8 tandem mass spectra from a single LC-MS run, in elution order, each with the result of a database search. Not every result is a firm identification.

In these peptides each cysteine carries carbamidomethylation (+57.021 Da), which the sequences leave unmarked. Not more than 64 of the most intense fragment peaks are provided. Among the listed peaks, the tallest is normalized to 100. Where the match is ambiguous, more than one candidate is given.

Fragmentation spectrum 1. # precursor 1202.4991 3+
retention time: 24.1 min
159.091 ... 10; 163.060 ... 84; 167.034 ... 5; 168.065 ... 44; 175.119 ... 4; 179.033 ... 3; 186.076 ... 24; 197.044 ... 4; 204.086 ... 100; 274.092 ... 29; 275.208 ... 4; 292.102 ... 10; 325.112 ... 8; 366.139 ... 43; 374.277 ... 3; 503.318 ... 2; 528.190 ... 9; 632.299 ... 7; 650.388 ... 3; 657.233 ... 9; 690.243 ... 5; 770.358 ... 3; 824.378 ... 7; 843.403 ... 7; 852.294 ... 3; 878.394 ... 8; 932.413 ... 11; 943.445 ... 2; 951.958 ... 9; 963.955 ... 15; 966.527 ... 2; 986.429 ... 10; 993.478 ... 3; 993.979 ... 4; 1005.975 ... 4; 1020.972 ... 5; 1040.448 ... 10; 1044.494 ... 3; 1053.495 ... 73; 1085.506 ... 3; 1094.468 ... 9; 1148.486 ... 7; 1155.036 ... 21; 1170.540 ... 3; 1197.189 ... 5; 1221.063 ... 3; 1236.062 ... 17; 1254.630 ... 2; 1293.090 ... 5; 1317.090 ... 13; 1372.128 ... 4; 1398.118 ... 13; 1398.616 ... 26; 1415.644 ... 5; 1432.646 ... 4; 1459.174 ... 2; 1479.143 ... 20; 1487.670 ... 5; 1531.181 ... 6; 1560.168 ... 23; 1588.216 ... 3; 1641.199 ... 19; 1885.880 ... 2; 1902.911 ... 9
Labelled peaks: 168.065 -> HexNAc-2H2O; 186.076 -> HexNAc-H2O; 204.086 -> HexNAc; 275.208 -> y2; 366.139 -> HexHexNAc; 374.277 -> y3; 503.318 -> y4; 528.190 -> Hex2HexNAc; 650.388 -> y5; 770.358 -> Y2^3; 824.378 -> Y3^3; 878.394 -> Y4^3; 932.413 -> Y5^3; 951.958 -> Y0^2; 966.527 -> y8; 1053.495 -> Y1^2; 1155.036 -> Y2^2; 1236.062 -> Y3^2; 1254.630 -> y11; 1317.090 -> Y4^2; 1398.118 -> Y5^2; 1398.616 -> Y5^2 isotope; 1902.911 -> Y0
Call: FSDGLESNSSTQFEVKK plus an N-glycan near 1703 Da; its composition is open
Reliability: fairly confident
Observed mass: 3604.475 Da

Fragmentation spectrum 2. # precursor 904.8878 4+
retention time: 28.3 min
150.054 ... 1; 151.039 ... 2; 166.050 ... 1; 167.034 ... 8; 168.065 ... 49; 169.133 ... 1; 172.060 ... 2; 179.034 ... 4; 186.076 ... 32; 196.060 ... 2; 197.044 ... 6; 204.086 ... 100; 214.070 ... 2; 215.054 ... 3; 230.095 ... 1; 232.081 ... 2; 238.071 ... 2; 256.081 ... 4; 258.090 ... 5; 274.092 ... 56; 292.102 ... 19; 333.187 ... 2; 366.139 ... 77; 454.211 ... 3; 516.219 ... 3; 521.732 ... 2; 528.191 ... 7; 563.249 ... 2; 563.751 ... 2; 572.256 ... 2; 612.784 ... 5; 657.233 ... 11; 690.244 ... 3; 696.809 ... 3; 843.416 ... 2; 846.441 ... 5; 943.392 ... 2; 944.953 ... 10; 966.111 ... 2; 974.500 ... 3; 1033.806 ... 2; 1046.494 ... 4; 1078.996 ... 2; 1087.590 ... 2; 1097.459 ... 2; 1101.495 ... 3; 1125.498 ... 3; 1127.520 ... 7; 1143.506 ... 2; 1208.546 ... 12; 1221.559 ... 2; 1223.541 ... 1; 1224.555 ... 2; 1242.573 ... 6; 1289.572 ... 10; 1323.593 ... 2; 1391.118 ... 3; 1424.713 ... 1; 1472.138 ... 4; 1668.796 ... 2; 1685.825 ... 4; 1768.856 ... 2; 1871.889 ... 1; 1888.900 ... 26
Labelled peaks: 168.065 -> HexNAc-2H2O; 186.076 -> HexNAc-H2O; 204.086 -> HexNAc; 333.187 -> y3; 366.139 -> HexHexNAc; 528.191 -> Hex2HexNAc; 843.416 -> Y0^2; 846.441 -> y8; 944.953 -> Y1^2; 974.500 -> y9; 1046.494 -> Y2^2; 1087.590 -> y10; 1127.520 -> Y3^2; 1208.546 -> Y4^2; 1223.541 -> b11-17; 1289.572 -> Y5^2; 1424.713 -> y13; 1685.825 -> Y0; 1888.900 -> Y1
Call: FNSSYLQGTNQITGR carrying about 1931 Da of N-glycan of unsettled composition
Reliability: fairly confident
Observed mass: 3615.522 Da

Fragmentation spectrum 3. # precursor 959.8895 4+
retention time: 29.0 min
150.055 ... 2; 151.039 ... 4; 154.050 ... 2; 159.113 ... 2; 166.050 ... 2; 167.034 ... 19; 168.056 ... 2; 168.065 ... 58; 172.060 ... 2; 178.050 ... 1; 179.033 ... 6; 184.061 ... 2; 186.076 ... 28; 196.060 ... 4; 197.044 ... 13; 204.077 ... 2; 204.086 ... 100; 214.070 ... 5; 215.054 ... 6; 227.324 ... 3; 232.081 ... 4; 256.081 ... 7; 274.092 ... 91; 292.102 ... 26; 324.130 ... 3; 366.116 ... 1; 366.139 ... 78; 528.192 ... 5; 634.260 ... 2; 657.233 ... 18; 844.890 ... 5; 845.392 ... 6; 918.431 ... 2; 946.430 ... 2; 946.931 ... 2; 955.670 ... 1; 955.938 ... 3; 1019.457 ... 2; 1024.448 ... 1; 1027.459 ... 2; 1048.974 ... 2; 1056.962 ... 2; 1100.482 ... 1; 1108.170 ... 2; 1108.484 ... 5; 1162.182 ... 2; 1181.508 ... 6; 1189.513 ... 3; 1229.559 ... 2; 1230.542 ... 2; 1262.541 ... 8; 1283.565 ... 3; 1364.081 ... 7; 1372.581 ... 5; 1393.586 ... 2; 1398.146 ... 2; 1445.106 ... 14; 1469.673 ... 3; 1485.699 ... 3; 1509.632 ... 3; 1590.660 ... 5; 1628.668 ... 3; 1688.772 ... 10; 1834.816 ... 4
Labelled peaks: 168.065 -> HexNAc-2H2O; 186.076 -> HexNAc-H2O; 204.086 -> HexNAc; 274.092 -> NeuAc-H2O; 292.102 -> NeuAc; 324.130 -> b3; 366.139 -> HexHexNAc; 528.192 -> Hex2HexNAc; 634.260 -> b5; 657.233 -> HexHexNAcNeuAc; 844.890 -> Y1^2; 845.392 -> Y1^2 isotope; 946.430 -> Y2^2; 946.931 -> Y2^2 isotope; 1019.457 -> Y2+Fuc^2; 1024.448 -> b8; 1027.459 -> Y3^2; 1108.484 -> Y4^2; 1189.513 -> Y5^2; 1485.699 -> Y0; 1688.772 -> Y1; 1834.816 -> Y1+Fuc
Call: EGHFYYN[+2350.8304]ISEVK
Reliability: fairly confident
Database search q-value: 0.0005; Observed mass: 3835.529 Da

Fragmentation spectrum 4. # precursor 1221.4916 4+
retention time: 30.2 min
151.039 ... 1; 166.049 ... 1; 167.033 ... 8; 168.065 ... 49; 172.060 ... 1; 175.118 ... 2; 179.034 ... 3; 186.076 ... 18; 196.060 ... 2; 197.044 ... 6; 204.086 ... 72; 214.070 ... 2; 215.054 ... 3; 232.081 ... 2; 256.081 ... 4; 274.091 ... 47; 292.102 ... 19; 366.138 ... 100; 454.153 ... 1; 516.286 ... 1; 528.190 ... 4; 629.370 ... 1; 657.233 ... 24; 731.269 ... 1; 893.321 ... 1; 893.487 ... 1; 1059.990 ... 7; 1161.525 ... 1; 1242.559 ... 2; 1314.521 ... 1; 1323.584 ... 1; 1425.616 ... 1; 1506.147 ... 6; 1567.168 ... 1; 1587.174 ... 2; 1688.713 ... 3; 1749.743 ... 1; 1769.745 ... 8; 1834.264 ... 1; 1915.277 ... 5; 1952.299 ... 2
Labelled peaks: 168.065 -> HexNAc-2H2O; 175.118 -> y1; 186.076 -> HexNAc-H2O; 204.086 -> HexNAc; 274.091 -> NeuAc-H2O; 292.102 -> NeuAc; 366.138 -> HexHexNAc; 516.286 -> y4; 528.190 -> Hex2HexNAc; 629.370 -> y5; 657.233 -> HexHexNAcNeuAc; 893.487 -> y7; 1059.990 -> Y1^2; 1161.525 -> Y2^2; 1242.559 -> Y3^2; 1323.584 -> Y4^2
Call: QDQCIYNTTYLNVQR, glycosylated (about 2966 Da of glycan, composition uncertain), taking the precursor as the M+1 isotope peak
Reliability: fairly confident
Observed mass: 4881.937 Da

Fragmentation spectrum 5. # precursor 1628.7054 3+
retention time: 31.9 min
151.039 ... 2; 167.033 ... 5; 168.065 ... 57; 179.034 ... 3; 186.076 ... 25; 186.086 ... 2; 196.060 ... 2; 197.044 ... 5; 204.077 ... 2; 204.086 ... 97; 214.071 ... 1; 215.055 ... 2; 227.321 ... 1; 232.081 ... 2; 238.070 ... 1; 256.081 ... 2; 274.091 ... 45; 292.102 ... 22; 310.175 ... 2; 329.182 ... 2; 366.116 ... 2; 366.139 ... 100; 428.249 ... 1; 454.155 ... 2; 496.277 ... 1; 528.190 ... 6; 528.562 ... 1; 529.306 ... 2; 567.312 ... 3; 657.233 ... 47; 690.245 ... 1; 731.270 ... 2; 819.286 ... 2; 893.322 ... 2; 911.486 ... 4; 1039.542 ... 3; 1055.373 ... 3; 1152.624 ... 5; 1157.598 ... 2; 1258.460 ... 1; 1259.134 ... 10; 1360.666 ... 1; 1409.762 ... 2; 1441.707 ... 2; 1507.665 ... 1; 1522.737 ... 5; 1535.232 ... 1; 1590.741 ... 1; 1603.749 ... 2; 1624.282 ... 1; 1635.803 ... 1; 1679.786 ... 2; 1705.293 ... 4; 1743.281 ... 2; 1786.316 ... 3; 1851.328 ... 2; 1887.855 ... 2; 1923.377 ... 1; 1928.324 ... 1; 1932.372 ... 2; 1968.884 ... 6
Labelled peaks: 168.065 -> HexNAc-2H2O; 186.076 -> HexNAc-H2O; 186.086 -> internal QG; 204.086 -> HexNAc; 274.091 -> NeuAc-H2O; 292.102 -> NeuAc; 310.175 -> y2; 329.182 -> b3; 366.139 -> HexHexNAc; 428.249 -> b4; 496.277 -> y4; 528.190 -> Hex2HexNAc; 567.312 -> y5; 657.233 -> HexHexNAcNeuAc; 911.486 -> y9; 1039.542 -> y10; 1152.624 -> y11; 1157.598 -> Y0^2; 1259.134 -> Y1^2; 1360.666 -> Y2^2; 1409.762 -> y14; 1441.707 -> Y3^2; 1522.737 -> Y4^2; 1603.749 -> Y5^2
Call: VTQVYAEN[+2569.9046]GTVLQGSTVASVYK
Reliability: fairly confident
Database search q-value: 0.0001; Observed mass: 4883.094 Da

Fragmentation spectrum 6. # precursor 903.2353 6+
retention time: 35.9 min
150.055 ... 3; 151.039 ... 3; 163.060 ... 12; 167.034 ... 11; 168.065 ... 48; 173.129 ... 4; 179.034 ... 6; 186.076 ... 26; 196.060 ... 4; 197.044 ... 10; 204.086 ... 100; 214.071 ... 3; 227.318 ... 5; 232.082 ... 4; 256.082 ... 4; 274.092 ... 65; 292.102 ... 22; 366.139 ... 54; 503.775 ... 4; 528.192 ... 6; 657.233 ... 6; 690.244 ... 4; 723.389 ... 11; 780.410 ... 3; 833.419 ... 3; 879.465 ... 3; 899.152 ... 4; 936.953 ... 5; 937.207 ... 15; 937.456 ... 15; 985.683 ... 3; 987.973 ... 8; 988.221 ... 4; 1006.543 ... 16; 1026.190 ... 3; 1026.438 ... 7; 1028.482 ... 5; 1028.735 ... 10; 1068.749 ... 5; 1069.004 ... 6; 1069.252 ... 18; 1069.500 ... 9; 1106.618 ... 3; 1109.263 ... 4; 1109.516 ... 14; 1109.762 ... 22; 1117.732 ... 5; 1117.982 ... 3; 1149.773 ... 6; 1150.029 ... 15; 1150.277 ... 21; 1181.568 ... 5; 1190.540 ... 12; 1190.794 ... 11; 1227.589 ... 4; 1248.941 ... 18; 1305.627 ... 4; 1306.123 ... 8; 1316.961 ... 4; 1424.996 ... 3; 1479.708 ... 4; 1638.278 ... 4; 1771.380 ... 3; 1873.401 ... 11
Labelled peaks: none made
Call: unassigned
Observed mass: 5413.368 Da

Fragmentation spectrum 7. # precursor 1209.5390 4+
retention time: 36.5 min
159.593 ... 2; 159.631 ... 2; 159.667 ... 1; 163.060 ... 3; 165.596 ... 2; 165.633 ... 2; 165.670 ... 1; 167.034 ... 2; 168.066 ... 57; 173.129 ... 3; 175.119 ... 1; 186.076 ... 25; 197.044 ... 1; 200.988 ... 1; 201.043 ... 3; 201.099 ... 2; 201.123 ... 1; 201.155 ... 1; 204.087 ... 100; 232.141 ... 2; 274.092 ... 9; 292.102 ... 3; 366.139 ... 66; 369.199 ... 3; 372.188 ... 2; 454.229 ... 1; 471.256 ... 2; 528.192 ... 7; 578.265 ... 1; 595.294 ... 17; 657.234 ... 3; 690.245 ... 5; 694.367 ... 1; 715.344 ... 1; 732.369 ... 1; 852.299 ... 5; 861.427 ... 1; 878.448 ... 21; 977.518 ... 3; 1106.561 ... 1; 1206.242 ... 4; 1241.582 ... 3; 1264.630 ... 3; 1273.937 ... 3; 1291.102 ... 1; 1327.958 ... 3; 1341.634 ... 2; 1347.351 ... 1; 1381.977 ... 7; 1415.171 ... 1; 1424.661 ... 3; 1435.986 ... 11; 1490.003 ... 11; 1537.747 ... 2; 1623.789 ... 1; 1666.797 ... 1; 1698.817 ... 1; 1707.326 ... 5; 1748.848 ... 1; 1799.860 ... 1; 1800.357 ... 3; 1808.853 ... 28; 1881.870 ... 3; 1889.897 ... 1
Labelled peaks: 168.066 -> HexNAc-2H2O; 173.129 -> a2; 175.119 -> y1; 186.076 -> HexNAc-H2O; 201.123 -> b2; 204.087 -> HexNAc; 232.141 -> y2; 366.139 -> HexHexNAc; 369.199 -> y3; 372.188 -> b4; 454.229 -> b5-17; 471.256 -> b5; 528.192 -> Hex2HexNAc; 578.265 -> y5-17; 595.294 -> y5; 694.367 -> y6; 715.344 -> b7-17; 732.369 -> b7; 861.427 -> y8-17; 878.448 -> y8; 977.518 -> y9; 1106.561 -> y10; 1206.242 -> Y1^3; 1241.582 -> y23^2; 1264.630 -> y12; 1273.937 -> Y2^3; 1327.958 -> Y3^3; 1341.634 -> y25^2; 1381.977 -> Y4^3; 1415.171 -> y26^2; 1424.661 -> y13; 1435.986 -> Y5^3; 1537.747 -> y14; 1666.797 -> y15; 1707.326 -> Y0^2; 1808.853 -> Y1^2; 1881.870 -> y17
Call: SLGNVNFTVSAEALESQELCGTEVPSVPEHGR with an N-glycan of about 1419 Da, composition not settled, taking the precursor as the M+2 isotope peak
Reliability: fairly confident
Observed mass: 4834.127 Da

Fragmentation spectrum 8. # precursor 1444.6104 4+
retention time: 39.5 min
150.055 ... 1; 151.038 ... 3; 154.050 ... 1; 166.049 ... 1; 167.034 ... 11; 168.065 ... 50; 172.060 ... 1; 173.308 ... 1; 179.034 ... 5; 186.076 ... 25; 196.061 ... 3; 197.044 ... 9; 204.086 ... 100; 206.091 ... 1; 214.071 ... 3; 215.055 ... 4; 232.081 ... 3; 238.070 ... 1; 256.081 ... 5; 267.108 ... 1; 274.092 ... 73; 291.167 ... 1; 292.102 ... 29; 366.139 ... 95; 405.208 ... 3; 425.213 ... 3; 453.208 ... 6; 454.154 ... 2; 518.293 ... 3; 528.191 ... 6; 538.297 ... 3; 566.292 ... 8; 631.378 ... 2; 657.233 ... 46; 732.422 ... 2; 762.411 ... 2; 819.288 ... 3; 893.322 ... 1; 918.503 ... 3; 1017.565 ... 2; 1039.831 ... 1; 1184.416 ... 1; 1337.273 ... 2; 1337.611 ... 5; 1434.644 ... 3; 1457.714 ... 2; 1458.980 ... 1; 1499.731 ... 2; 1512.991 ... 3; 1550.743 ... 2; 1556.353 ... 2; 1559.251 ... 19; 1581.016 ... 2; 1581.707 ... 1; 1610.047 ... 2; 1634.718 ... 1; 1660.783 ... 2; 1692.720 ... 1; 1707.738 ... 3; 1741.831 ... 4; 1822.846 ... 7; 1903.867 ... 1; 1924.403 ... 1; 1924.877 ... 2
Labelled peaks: 168.065 -> HexNAc-2H2O; 186.076 -> HexNAc-H2O; 204.086 -> HexNAc; 267.108 -> internal EH; 274.092 -> NeuAc-H2O; 291.167 -> y3; 292.102 -> NeuAc; 366.139 -> HexHexNAc; 405.208 -> y4; 425.213 -> a4; 453.208 -> b4; 518.293 -> y5; 528.191 -> Hex2HexNAc; 538.297 -> a5; 566.292 -> b5; 631.378 -> y6; 657.233 -> HexHexNAcNeuAc; 732.422 -> y7; 762.411 -> b7; 918.503 -> y8; 1017.565 -> y9; 1039.831 -> Y1^3; 1559.251 -> Y1^2; 1660.783 -> Y2^2; 1741.831 -> Y3^2; 1822.846 -> Y4^2; 1903.867 -> Y5^2
Call: VSEHIPVYQQEENQTDVWTLLNGSK with an N-glycan of composition HexNAc5Hex6NeuAc3 (+2861.000 Da); the site is not settled
Reliability: fairly confident
Observed mass: 5774.412 Da

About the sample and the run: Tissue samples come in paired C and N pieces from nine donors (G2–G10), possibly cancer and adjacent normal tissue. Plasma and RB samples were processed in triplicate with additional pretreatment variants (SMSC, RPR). Conditions of this sample: material: plasma. The proteins were cleaved with trypsin. Fragmentation method: HCD.